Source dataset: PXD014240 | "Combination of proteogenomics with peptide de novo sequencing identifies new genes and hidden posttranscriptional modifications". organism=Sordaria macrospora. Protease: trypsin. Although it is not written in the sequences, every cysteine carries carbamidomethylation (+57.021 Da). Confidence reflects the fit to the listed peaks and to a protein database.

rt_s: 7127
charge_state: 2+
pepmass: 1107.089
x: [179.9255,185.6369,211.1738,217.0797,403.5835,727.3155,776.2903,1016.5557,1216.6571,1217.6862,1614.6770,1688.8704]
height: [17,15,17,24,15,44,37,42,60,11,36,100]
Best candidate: SEVPLPCTISLIVNEVVMGR 0.60
What each peak is:
1016.5557 → y9
1216.6571 → y11
217.0797 → b2